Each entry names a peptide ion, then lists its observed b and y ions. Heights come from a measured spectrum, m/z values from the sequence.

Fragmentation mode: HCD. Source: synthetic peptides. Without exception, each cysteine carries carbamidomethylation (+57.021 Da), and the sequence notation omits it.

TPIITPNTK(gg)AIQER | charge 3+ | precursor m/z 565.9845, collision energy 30
175.119;11 y1
199.108;19 b2
273.156;1 y4^2
304.162;9 y2
312.192;21 b3
425.276;17 b4
429.743;10 y6^2
432.220;30 y3
480.267;15 y7^2
526.324;25 b5
537.289;5 y8^2
545.304;44 y4
585.815;79 y9^2
616.341;100 y5
636.339;41 y10^2
692.881;10 y11^2
737.419;6 b7
749.423;7 y12^2
797.949;4 y13^2
838.467;5 b8
858.479;13 y6
959.527;8 y7
1073.570;4 y8
1170.623;12 y9
1271.670;3 y10

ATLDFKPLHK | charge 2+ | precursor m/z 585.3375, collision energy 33
147.113;64 y1
173.092;42 b2
284.172;35 y2
311.705;8 y5^2
385.240;12 y6^2
397.256;6 y3
401.203;20 b4
442.753;15 y7^2
494.309;100 y4
499.295;38 y8^2
549.819;19 y9^2
622.404;29 y5
769.472;34 y6
884.499;77 y7
997.583;36 y8
1023.562;12 b9

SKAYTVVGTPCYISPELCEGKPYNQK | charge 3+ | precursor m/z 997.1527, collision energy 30
147.113;3 y1
216.134;44 b2
275.171;4 y2
287.171;24 b3
389.214;16 y3
450.235;19 b4
551.282;15 b5
552.278;5 y4
562.264;4 y9^2
618.806;8 y10^2
649.330;100 y5
650.351;74 b6
664.321;4 b12^2
731.853;61 y12^2
749.419;38 b7
775.369;32 y13^2
777.425;12 y6
806.441;8 b8
831.911;4 y14^2
834.447;32 y7
907.488;38 b9
913.443;4 y15^2
963.489;21 y8
1041.985;79 y17^2
1092.509;12 y18^2
1121.019;35 y19^2
1123.520;36 y9
1164.572;17 b11
1170.554;31 y20^2
1171.064;40 b21^2
1220.088;16 y21^2
1236.604;19 y10
1270.612;13 y22^2
1327.635;14 b12
1352.143;7 y23^2
1365.647;9 y11
1387.662;9 y24^2
1440.719;13 b13
1462.699;69 y12
1527.751;11 b14
1549.732;48 y13
1662.816;9 y14

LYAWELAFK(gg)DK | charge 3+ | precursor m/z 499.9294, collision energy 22
147.113;3 y1
252.642;1 y3^2
262.140;13 y2
277.155;31 b2
326.177;25 y4^2
348.192;9 b3
361.695;23 y5^2
418.237;9 y6^2
482.759;2 y7^2
504.278;43 y3
534.271;5 b4
575.798;15 y8^2
611.317;69 y9^2
651.346;100 y4
663.314;50 b5
692.848;41 y10^2
722.383;77 y5
776.398;36 b6
835.467;19 y6
847.435;12 b7
964.510;17 y7
994.503;1 b8
1150.589;2 y8

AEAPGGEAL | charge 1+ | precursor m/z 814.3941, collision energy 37
132.102;13 y1
201.087;100 b2
203.139;32 y2
272.124;20 b3
332.182;2 y3
389.203;3 y4
446.225;3 y5
483.220;17 b6
543.277;100 y6
612.262;7 b7
614.314;11 y7
683.299;1 b8

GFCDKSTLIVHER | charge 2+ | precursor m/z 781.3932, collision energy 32
175.119;25 y1
205.097;11 b2
304.162;10 y2
365.128;11 b3
441.220;34 y3
540.289;44 y4
541.819;14 y9^2
653.373;32 y5
679.348;35 y11^2
695.282;12 b6
766.457;15 y6
867.505;41 y7
909.413;8 b8
954.537;100 y8
1082.632;29 y9
1197.659;32 y10
1357.689;9 y11
1387.667;13 b12

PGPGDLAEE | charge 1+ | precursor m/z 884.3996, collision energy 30
155.081;9 b2
309.156;20 b4
424.183;100 b5
537.267;16 b6
608.304;24 b7
730.325;60 y7
737.346;37 b8
787.347;30 y8

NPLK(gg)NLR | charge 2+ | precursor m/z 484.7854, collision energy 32
175.119;10 y1
212.103;5 b2
288.203;5 y2
325.187;6 b3
341.188;1 b5^2
379.238;8 y5^2
402.246;30 y3
427.764;100 y6^2
567.325;2 b4
644.384;47 y4
757.468;28 y5

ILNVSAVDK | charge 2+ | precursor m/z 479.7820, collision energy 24
227.175;35 b2
262.140;2 y2
341.218;10 b3
361.208;1 y3
366.698;1 y7^2
423.240;5 y8^2
432.245;3 y4
440.287;3 b4
519.277;18 y5
618.346;13 y6
732.389;100 y7
845.473;21 y8

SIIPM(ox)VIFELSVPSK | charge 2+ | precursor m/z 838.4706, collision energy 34
147.113;6 y1
201.123;60 b2
234.145;8 y2
314.207;7 b3
331.198;100 y3
430.266;10 y4
517.298;9 y5
558.296;6 b5
630.382;9 y6
633.344;2 y11^2
657.364;4 b6
681.871;87 y12^2
738.413;6 y13^2
759.425;9 y7
770.448;3 b7
906.493;29 y8
1019.577;23 y9
1118.646;22 y10
1265.681;4 y11
1362.734;20 y12